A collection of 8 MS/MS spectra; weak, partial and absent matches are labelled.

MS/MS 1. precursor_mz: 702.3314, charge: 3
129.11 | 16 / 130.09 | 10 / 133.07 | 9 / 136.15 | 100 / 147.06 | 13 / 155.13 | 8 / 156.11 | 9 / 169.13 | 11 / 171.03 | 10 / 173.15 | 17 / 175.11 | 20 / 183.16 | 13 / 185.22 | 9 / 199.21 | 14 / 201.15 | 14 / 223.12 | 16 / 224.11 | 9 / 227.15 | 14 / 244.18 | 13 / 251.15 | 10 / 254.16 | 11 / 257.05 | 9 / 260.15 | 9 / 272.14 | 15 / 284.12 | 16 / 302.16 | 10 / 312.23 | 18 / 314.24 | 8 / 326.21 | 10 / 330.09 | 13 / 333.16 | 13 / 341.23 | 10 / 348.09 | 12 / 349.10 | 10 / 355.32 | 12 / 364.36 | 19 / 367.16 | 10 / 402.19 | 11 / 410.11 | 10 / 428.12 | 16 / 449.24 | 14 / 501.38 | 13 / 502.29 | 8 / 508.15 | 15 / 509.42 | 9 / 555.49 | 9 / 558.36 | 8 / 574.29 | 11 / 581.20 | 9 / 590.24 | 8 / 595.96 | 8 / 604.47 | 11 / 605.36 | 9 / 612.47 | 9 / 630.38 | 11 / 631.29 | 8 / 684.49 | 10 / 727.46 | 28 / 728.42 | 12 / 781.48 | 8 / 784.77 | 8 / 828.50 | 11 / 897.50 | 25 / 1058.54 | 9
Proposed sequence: AETAPLPTS(+79.97)VDDTPEVLNR
Match confidence: 75%
Lower-ranked matches: AETAPLPT(+79.97)SVDDTPEVLNR, 15%
Localization is not certain.
Protein: Phosphatidate cytidylyltransferase 2 (Cds2, Q99L43) | Observed mass: 2103.972 Da
Annotation (first sequence):
129.11 | 16 = ? / 130.09 | 10 = ? / 133.07 | 9 = ? / 136.15 | 100 = y2-H2O++ / 147.06 | 13 = ? / 155.13 | 8 = ? / 156.11 | 9 = ? / 169.13 | 11 = ? / 171.03 | 10 = ? / 173.15 | 17 = a2+ / 175.11 | 20 = y1+ / 183.16 | 13 = b2-H2O+ / 185.22 | 9 = ? / 199.21 | 14 = ? / 201.15 | 14 = b2+ / 223.12 | 16 = ? / 224.11 | 9 = ? / 227.15 | 14 = ? / 244.18 | 13 = ? / 251.15 | 10 = ? / 254.16 | 11 = ? / 257.05 | 9 = ? / 260.15 | 9 = ? / 272.14 | 15 = y2-NH3+ / 284.12 | 16 = b3-H2O+ / 302.16 | 10 = b3+ / 312.23 | 18 = ? / 314.24 | 8 = ? / 326.21 | 10 = ? / 330.09 | 13 = ? / 333.16 | 13 = ? / 341.23 | 10 = ? / 348.09 | 12 = ? / 349.10 | 10 = ? / 355.32 | 12 = ? / 364.36 | 19 = y6++ / 367.16 | 10 = ? / 402.19 | 11 = y3+ / 410.11 | 10 = ? / 428.12 | 16 = ? / 449.24 | 14 = ? / 501.38 | 13 = y4+ / 502.29 | 8 = ? / 508.15 | 15 = ? / 509.42 | 9 = ? / 555.49 | 9 = ? / 558.36 | 8 = ? / 574.29 | 11 = ? / 581.20 | 9 = ? / 590.24 | 8 = b12-H3PO4++ / 595.96 | 8 = ? / 604.47 | 11 = ? / 605.36 | 9 = ? / 612.47 | 9 = ? / 630.38 | 11 = y5+ / 631.29 | 8 = ? / 684.49 | 10 = ? / 727.46 | 28 = y6+ / 728.42 | 12 = y6+ isotope / 781.48 | 8 = b8+ / 784.77 | 8 = ? / 828.50 | 11 = y7+ / 897.50 | 25 = ? / 1058.54 | 9 = y9+

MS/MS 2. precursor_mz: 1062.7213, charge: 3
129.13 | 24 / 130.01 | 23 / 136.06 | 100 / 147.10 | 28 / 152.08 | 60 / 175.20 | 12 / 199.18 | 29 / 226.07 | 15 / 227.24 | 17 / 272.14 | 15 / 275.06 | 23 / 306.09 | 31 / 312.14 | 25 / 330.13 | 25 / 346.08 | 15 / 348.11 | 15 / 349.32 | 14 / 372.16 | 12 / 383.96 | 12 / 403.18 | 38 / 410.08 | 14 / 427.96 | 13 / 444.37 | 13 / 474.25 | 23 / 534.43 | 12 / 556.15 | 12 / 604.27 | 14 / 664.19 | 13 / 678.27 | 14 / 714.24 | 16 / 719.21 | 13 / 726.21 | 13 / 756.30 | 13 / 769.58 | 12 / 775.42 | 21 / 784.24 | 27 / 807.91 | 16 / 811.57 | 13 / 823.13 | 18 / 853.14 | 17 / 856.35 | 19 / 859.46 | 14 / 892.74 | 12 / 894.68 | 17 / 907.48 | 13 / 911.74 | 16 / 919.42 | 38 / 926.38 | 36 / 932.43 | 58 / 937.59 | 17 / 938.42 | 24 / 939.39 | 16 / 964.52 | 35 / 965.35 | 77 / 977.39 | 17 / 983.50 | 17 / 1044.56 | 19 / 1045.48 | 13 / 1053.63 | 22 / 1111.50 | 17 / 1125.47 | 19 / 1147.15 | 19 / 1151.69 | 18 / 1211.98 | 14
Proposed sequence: LIEDERS(+79.97)DREET(+79.97)ES(+79.97)S(+79.97)EGEETAAGAGAK
Match confidence: 45%
Lower-ranked matches: LIEDERS(+79.97)DREET(+79.97)ES(+79.97)SEGEET(+79.97)AAGAGAK, 20%; LIEDERS(+79.97)DREETES(+79.97)S(+79.97)EGEET(+79.97)AAGAGAK, 10%; LIEDERS(+79.97)DREET(+79.97)ESS(+79.97)EGEET(+79.97)AAGAGAK, 5%
Localization is not certain.
Protein: Ceramide synthase 2 (Cers2, Q924Z4) | Observed mass: 3185.142 Da
Annotation (first sequence):
129.13 | 24 = y1-H2O+ / 130.01 | 23 = ? / 136.06 | 100 = ? / 147.10 | 28 = y1+ / 152.08 | 60 = ? / 175.20 | 12 = ? / 199.18 | 29 = a2+ / 226.07 | 15 = ? / 227.24 | 17 = b2+ / 272.14 | 15 = ? / 275.06 | 23 = y3+ / 306.09 | 31 = ? / 312.14 | 25 = ? / 330.13 | 25 = ? / 346.08 | 15 = y4+ / 348.11 | 15 = ? / 349.32 | 14 = ? / 372.16 | 12 = ? / 383.96 | 12 = ? / 403.18 | 38 = y5+ / 410.08 | 14 = ? / 427.96 | 13 = ? / 444.37 | 13 = ? / 474.25 | 23 = y6+ / 534.43 | 12 = ? / 556.15 | 12 = ? / 604.27 | 14 = ? / 664.19 | 13 = ? / 678.27 | 14 = ? / 714.24 | 16 = ? / 719.21 | 13 = ? / 726.21 | 13 = ? / 756.30 | 13 = b6+ / 769.58 | 12 = ? / 775.42 | 21 = y9+ / 784.24 | 27 = ? / 807.91 | 16 = ? / 811.57 | 13 = ? / 823.13 | 18 = ? / 853.14 | 17 = ? / 856.35 | 19 = ? / 859.46 | 14 = ? / 892.74 | 12 = ? / 894.68 | 17 = ? / 907.48 | 13 = ? / 911.74 | 16 = ? / 919.42 | 38 = ? / 926.38 | 36 = ? / 932.43 | 58 = y17++ / 937.59 | 17 = ? / 938.42 | 24 = ? / 939.39 | 16 = ? / 964.52 | 35 = ? / 965.35 | 77 = b14++ / 977.39 | 17 = ? / 983.50 | 17 = ? / 1044.56 | 19 = ? / 1045.48 | 13 = ? / 1053.63 | 22 = ? / 1111.50 | 17 = ? / 1125.47 | 19 = ? / 1147.15 | 19 = ? / 1151.69 | 18 = ? / 1211.98 | 14 = ?

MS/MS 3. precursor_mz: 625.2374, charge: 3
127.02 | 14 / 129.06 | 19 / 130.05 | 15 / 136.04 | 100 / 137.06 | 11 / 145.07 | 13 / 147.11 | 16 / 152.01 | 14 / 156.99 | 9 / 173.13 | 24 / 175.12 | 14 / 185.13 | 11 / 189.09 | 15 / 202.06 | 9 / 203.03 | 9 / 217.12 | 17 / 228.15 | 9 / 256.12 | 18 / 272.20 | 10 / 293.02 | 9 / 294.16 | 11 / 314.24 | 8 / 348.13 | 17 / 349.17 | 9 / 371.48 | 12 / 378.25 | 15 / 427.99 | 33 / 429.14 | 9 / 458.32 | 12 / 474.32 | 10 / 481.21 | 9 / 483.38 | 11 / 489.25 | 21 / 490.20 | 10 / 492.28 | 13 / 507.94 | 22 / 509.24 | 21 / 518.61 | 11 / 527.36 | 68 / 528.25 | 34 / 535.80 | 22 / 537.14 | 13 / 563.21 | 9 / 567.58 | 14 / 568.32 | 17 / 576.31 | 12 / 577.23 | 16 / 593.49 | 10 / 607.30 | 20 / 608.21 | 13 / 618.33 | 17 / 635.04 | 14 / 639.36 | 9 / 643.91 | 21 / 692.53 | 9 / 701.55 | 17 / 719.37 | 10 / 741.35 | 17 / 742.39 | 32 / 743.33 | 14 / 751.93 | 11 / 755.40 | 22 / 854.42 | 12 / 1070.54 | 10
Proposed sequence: GSETDTDSEVHES(+79.97)ASDK
Match confidence: 70%
Lower-ranked matches: GSETDTDSEVHESAS(+79.97)DK, 30%
Localization is not certain.
Protein: Protein PRRC2C (Prrc2c, Q3TLH4) | Observed mass: 1872.690 Da
Annotation (first sequence):
127.02 | 14 = b2-H2O+ / 129.06 | 19 = y1-H2O+ / 130.05 | 15 = ? / 136.04 | 100 = ? / 137.06 | 11 = ? / 145.07 | 13 = b2+ / 147.11 | 16 = y1+ / 152.01 | 14 = ? / 156.99 | 9 = ? / 173.13 | 24 = ? / 175.12 | 14 = ? / 185.13 | 11 = ? / 189.09 | 15 = ? / 202.06 | 9 = ? / 203.03 | 9 = ? / 217.12 | 17 = ? / 228.15 | 9 = ? / 256.12 | 18 = b3-H2O+ / 272.20 | 10 = ? / 293.02 | 9 = ? / 294.16 | 11 = ? / 314.24 | 8 = ? / 348.13 | 17 = ? / 349.17 | 9 = ? / 371.48 | 12 = ? / 378.25 | 15 = ? / 427.99 | 33 = y8-H3PO4++ / 429.14 | 9 = ? / 458.32 | 12 = ? / 474.32 | 10 = ? / 481.21 | 9 = ? / 483.38 | 11 = ? / 489.25 | 21 = y5-H3PO4+ / 490.20 | 10 = ? / 492.28 | 13 = ? / 507.94 | 22 = ? / 509.24 | 21 = ? / 518.61 | 11 = ? / 527.36 | 68 = ? / 528.25 | 34 = ? / 535.80 | 22 = ? / 537.14 | 13 = ? / 563.21 | 9 = ? / 567.58 | 14 = ? / 568.32 | 17 = ? / 576.31 | 12 = ? / 577.23 | 16 = ? / 593.49 | 10 = y11-H3PO4++ / 607.30 | 20 = ? / 608.21 | 13 = ? / 618.33 | 17 = y6-H3PO4+ / 635.04 | 14 = ? / 639.36 | 9 = ? / 643.91 | 21 = ? / 692.53 | 9 = ? / 701.55 | 17 = ? / 719.37 | 10 = ? / 741.35 | 17 = ? / 742.39 | 32 = ? / 743.33 | 14 = ? / 751.93 | 11 = y14-H3PO4++ / 755.40 | 22 = y7-H3PO4+ / 854.42 | 12 = y8-H3PO4+ / 1070.54 | 10 = ?

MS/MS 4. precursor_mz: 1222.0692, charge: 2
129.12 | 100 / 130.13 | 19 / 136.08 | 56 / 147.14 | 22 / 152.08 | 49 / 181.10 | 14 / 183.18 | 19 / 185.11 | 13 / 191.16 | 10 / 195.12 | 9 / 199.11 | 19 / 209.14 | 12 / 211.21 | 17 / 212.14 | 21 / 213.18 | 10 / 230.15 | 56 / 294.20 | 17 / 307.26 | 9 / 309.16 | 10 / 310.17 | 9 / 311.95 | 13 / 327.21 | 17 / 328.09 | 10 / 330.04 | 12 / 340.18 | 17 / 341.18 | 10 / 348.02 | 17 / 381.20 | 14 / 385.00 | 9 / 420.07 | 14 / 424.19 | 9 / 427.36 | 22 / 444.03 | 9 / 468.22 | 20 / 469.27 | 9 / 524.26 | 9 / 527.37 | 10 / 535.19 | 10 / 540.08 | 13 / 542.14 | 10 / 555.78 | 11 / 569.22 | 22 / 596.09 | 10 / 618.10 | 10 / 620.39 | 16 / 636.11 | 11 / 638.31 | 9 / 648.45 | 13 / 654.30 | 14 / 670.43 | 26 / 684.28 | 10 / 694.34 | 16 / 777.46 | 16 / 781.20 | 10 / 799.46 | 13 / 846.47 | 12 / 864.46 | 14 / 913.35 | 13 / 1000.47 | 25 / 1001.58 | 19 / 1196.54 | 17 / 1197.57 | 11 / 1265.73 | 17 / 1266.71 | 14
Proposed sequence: EPTKPLESPTS(+79.97)PVSNETTSSFK
Match confidence: 50%
Lower-ranked matches: EPTKPLES(+79.97)PTSPVSNETTSSFK, 35%; EPTKPLESPT(+79.97)SPVSNETTSSFK, 10%
Localization is not certain.
Protein: A-kinase anchor protein 12 (Akap12, Q9WTQ5) | Observed mass: 2442.124 Da
Annotation (first sequence):
129.12 | 100 = y1-H2O+ / 130.13 | 19 = ? / 136.08 | 56 = ? / 147.14 | 22 = y1+ / 152.08 | 49 = ? / 181.10 | 14 = ? / 183.18 | 19 = ? / 185.11 | 13 = ? / 191.16 | 10 = ? / 195.12 | 9 = ? / 199.11 | 19 = a2+ / 209.14 | 12 = b2-H2O+ / 211.21 | 17 = ? / 212.14 | 21 = ? / 213.18 | 10 = ? / 230.15 | 56 = ? / 294.20 | 17 = y2+ / 307.26 | 9 = ? / 309.16 | 10 = ? / 310.17 | 9 = ? / 311.95 | 13 = ? / 327.21 | 17 = ? / 328.09 | 10 = ? / 330.04 | 12 = ? / 340.18 | 17 = ? / 341.18 | 10 = ? / 348.02 | 17 = ? / 381.20 | 14 = y3+ / 385.00 | 9 = ? / 420.07 | 14 = ? / 424.19 | 9 = ? / 427.36 | 22 = ? / 444.03 | 9 = ? / 468.22 | 20 = y4+ / 469.27 | 9 = ? / 524.26 | 9 = ? / 527.37 | 10 = ? / 535.19 | 10 = ? / 540.08 | 13 = ? / 542.14 | 10 = ? / 555.78 | 11 = ? / 569.22 | 22 = y5+ / 596.09 | 10 = ? / 618.10 | 10 = ? / 620.39 | 16 = ? / 636.11 | 11 = ? / 638.31 | 9 = a6+ / 648.45 | 13 = b6-H2O+ / 654.30 | 14 = ? / 670.43 | 26 = y6+ / 684.28 | 10 = ? / 694.34 | 16 = ? / 777.46 | 16 = b7-H2O+ / 781.20 | 10 = ? / 799.46 | 13 = y7+ / 846.47 | 12 = ? / 864.46 | 14 = b8-H2O+ / 913.35 | 13 = y8+ / 1000.47 | 25 = y9+ / 1001.58 | 19 = y9+ isotope / 1196.54 | 17 = y11+ / 1197.57 | 11 = y11+ isotope / 1265.73 | 17 = ? / 1266.71 | 14 = ?

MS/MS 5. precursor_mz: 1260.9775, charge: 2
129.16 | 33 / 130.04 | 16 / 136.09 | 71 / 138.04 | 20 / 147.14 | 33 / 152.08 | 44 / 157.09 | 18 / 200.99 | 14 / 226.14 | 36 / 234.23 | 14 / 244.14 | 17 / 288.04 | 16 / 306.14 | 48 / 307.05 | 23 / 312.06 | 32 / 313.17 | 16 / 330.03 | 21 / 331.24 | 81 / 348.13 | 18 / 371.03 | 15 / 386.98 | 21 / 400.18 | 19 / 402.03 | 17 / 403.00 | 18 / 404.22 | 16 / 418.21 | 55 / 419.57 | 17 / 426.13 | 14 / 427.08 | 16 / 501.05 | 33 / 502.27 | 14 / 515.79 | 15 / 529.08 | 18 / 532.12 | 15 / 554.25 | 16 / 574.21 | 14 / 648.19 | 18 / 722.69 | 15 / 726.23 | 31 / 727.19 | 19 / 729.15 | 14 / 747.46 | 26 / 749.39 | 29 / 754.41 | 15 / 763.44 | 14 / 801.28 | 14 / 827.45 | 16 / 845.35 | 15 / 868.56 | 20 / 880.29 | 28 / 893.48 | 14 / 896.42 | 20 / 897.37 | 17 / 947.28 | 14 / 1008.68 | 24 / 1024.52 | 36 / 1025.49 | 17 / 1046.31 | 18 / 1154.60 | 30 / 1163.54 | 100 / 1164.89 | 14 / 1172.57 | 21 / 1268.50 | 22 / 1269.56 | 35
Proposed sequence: RTEGYAAFQEDS(+79.97)S(+79.97)GDEAESPSK
Match confidence: 60%
Lower-ranked matches: RTEGYAAFQEDS(+79.97)SGDEAES(+79.97)PSK, 15%; RTEGYAAFQEDSS(+79.97)GDEAES(+79.97)PSK, 15%
Localization is not certain.
Protein: RalA-binding protein 1 (Ralbp1, Q62172) | Observed mass: 2519.940 Da
Annotation (first sequence):
129.16 | 33 = a1+ / 130.04 | 16 = ? / 136.09 | 71 = immonium Y / 138.04 | 20 = ? / 147.14 | 33 = y1+ / 152.08 | 44 = ? / 157.09 | 18 = ? / 200.99 | 14 = ? / 226.14 | 36 = ? / 234.23 | 14 = y2+ / 244.14 | 17 = ? / 288.04 | 16 = ? / 306.14 | 48 = ? / 307.05 | 23 = ? / 312.06 | 32 = ? / 313.17 | 16 = ? / 330.03 | 21 = ? / 331.24 | 81 = y3+ / 348.13 | 18 = ? / 371.03 | 15 = ? / 386.98 | 21 = ? / 400.18 | 19 = ? / 402.03 | 17 = ? / 403.00 | 18 = ? / 404.22 | 16 = ? / 418.21 | 55 = y4+ / 419.57 | 17 = ? / 426.13 | 14 = ? / 427.08 | 16 = ? / 501.05 | 33 = ? / 502.27 | 14 = ? / 515.79 | 15 = ? / 529.08 | 18 = ? / 532.12 | 15 = ? / 554.25 | 16 = ? / 574.21 | 14 = ? / 648.19 | 18 = ? / 722.69 | 15 = ? / 726.23 | 31 = ? / 727.19 | 19 = ? / 729.15 | 14 = ? / 747.46 | 26 = y7+ / 749.39 | 29 = b7+ / 754.41 | 15 = ? / 763.44 | 14 = ? / 801.28 | 14 = ? / 827.45 | 16 = ? / 845.35 | 15 = y8-NH3+ / 868.56 | 20 = ? / 880.29 | 28 = ? / 893.48 | 14 = ? / 896.42 | 20 = b8+ / 897.37 | 17 = ? / 947.28 | 14 = ? / 1008.68 | 24 = ? / 1024.52 | 36 = b9+ / 1025.49 | 17 = b9+ isotope / 1046.31 | 18 = ? / 1154.60 | 30 = ? / 1163.54 | 100 = ? / 1164.89 | 14 = ? / 1172.57 | 21 = ? / 1268.50 | 22 = b11+ / 1269.56 | 35 = ?

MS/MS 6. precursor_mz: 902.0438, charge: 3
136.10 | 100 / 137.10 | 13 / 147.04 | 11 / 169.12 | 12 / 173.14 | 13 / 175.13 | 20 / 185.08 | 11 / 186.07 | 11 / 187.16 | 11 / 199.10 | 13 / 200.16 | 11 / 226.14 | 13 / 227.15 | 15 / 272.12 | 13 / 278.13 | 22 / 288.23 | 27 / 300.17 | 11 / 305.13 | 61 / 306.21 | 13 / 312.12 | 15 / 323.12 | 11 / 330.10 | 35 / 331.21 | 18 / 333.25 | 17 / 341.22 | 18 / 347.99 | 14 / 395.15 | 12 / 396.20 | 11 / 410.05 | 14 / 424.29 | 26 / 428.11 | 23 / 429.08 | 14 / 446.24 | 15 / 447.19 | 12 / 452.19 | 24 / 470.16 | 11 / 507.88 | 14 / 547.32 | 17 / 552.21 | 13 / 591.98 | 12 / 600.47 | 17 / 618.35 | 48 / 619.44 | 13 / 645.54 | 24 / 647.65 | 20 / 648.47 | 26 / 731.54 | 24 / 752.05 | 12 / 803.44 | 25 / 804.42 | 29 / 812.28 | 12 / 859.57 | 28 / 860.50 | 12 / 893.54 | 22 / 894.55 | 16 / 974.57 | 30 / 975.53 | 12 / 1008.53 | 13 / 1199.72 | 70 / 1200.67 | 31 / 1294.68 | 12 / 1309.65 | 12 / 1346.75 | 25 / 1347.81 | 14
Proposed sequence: not identified
Observed mass: 2703.110 Da

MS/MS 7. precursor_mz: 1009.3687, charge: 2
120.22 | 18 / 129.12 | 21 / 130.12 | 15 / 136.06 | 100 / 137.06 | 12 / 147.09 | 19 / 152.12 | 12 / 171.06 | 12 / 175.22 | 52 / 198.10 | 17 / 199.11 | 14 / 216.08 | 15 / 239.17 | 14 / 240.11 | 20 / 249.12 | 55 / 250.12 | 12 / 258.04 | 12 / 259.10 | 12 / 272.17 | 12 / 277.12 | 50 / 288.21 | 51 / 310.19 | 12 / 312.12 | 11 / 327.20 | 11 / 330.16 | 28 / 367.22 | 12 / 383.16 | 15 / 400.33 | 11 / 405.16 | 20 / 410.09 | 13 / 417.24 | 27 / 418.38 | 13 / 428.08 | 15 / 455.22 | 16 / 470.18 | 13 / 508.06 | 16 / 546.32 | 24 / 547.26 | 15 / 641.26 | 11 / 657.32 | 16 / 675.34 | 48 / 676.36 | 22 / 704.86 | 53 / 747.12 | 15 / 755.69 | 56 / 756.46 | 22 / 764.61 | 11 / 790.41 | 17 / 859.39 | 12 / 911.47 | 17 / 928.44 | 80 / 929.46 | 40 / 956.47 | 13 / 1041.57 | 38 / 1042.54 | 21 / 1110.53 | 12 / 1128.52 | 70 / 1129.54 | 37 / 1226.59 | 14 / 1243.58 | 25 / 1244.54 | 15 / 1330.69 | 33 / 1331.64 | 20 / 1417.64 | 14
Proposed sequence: FEQS(+79.97)SDSISS(+79.97)DEEELR
Match confidence: 30%
Lower-ranked matches: FEQSS(+79.97)DSISS(+79.97)DEEELR, 25%; FEQS(+79.97)SDSIS(+79.97)SDEEELR, 10%; FEQSS(+79.97)DSIS(+79.97)SDEEELR, 10%
Localization is not certain.
Observed mass: 2016.723 Da
Annotation (first sequence):
120.22 | 18 = ? / 129.12 | 21 = ? / 130.12 | 15 = ? / 136.06 | 100 = ? / 137.06 | 12 = ? / 147.09 | 19 = ? / 152.12 | 12 = ? / 171.06 | 12 = ? / 175.22 | 52 = y1+ / 198.10 | 17 = ? / 199.11 | 14 = ? / 216.08 | 15 = ? / 239.17 | 14 = ? / 240.11 | 20 = ? / 249.12 | 55 = a2+ / 250.12 | 12 = ? / 258.04 | 12 = ? / 259.10 | 12 = ? / 272.17 | 12 = ? / 277.12 | 50 = b2+ / 288.21 | 51 = y2+ / 310.19 | 12 = ? / 312.12 | 11 = ? / 327.20 | 11 = ? / 330.16 | 28 = ? / 367.22 | 12 = ? / 383.16 | 15 = ? / 400.33 | 11 = ? / 405.16 | 20 = b3+ / 410.09 | 13 = ? / 417.24 | 27 = y3+ / 418.38 | 13 = ? / 428.08 | 15 = ? / 455.22 | 16 = ? / 470.18 | 13 = ? / 508.06 | 16 = ? / 546.32 | 24 = y4+ / 547.26 | 15 = ? / 641.26 | 11 = b5-H2O+ / 657.32 | 16 = y5-H2O+ / 675.34 | 48 = y5+ / 676.36 | 22 = ? / 704.86 | 53 = ? / 747.12 | 15 = ? / 755.69 | 56 = ? / 756.46 | 22 = ? / 764.61 | 11 = ? / 790.41 | 17 = y6+ / 859.39 | 12 = y7-H3PO4+ / 911.47 | 17 = ? / 928.44 | 80 = ? / 929.46 | 40 = ? / 956.47 | 13 = ? / 1041.57 | 38 = ? / 1042.54 | 21 = ? / 1110.53 | 12 = ? / 1128.52 | 70 = ? / 1129.54 | 37 = ? / 1226.59 | 14 = ? / 1243.58 | 25 = ? / 1244.54 | 15 = y10+ / 1330.69 | 33 = ? / 1331.64 | 20 = ? / 1417.64 | 14 = ?

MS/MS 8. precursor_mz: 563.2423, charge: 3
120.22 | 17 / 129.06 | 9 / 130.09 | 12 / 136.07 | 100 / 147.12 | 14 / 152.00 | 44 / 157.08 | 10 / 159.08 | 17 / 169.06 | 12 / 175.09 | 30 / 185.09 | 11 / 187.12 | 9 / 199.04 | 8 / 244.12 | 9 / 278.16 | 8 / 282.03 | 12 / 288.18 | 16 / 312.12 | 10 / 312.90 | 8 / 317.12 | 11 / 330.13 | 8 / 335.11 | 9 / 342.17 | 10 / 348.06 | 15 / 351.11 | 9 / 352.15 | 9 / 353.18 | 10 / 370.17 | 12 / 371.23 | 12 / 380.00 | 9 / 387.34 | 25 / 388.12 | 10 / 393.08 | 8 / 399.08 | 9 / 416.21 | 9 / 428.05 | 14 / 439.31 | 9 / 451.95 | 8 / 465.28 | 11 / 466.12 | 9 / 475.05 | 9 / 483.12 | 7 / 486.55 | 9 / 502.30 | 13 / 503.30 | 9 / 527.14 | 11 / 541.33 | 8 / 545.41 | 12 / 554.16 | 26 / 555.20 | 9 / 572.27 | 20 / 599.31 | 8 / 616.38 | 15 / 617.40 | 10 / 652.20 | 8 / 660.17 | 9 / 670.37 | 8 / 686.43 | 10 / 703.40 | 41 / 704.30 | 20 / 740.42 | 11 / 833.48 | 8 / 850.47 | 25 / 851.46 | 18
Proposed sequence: NSWDS(+79.97)PAFSNDVIR
Match confidence: 90%
Lower-ranked matches: NS(+79.97)WDSPAFSNDVIR, 5%
Localization is not certain.
Protein: IQ motif and SEC7 domain-containing protein 1 (Iqsec1, Q8R0S2) | Observed mass: 1686.705 Da | Order not shown by the fragments: N1-S5, P6-A7
Annotation (first sequence):
120.22 | 17 = immonium F / 129.06 | 9 = ? / 130.09 | 12 = ? / 136.07 | 100 = ? / 147.12 | 14 = ? / 152.00 | 44 = ? / 157.08 | 10 = ? / 159.08 | 17 = immonium W / 169.06 | 12 = ? / 175.09 | 30 = y1+ / 185.09 | 11 = b2-NH3+ / 187.12 | 9 = ? / 199.04 | 8 = ? / 244.12 | 9 = ? / 278.16 | 8 = ? / 282.03 | 12 = ? / 288.18 | 16 = y2+ / 312.12 | 10 = ? / 312.90 | 8 = ? / 317.12 | 11 = ? / 330.13 | 8 = ? / 335.11 | 9 = ? / 342.17 | 10 = ? / 348.06 | 15 = ? / 351.11 | 9 = ? / 352.15 | 9 = ? / 353.18 | 10 = ? / 370.17 | 12 = b3-H2O+ or y3-NH3+ / 371.23 | 12 = ? / 380.00 | 9 = ? / 387.34 | 25 = y3+ / 388.12 | 10 = ? / 393.08 | 8 = ? / 399.08 | 9 = ? / 416.21 | 9 = ? / 428.05 | 14 = ? / 439.31 | 9 = ? / 451.95 | 8 = ? / 465.28 | 11 = ? / 466.12 | 9 = ? / 475.05 | 9 = ? / 483.12 | 7 = ? / 486.55 | 9 = ? / 502.30 | 13 = y4+ / 503.30 | 9 = ? / 527.14 | 11 = ? / 541.33 | 8 = ? / 545.41 | 12 = ? / 554.16 | 26 = ? / 555.20 | 9 = ? / 572.27 | 20 = b5-H3PO4+ / 599.31 | 8 = y5-NH3+ / 616.38 | 15 = y5+ / 617.40 | 10 = ? / 652.20 | 8 = ? / 660.17 | 9 = ? / 670.37 | 8 = b5+ / 686.43 | 10 = ? / 703.40 | 41 = y6+ / 704.30 | 20 = y6+ isotope / 740.42 | 11 = ? / 833.48 | 8 = y7-NH3+ / 850.47 | 25 = y7+ / 851.46 | 18 = y7+ isotope

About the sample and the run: Sampled organism(s): Mus musculus. Spectra from Orbitrap Fusion Lumos. Fragment masses are of low resolution, good to about 0.5 m/z.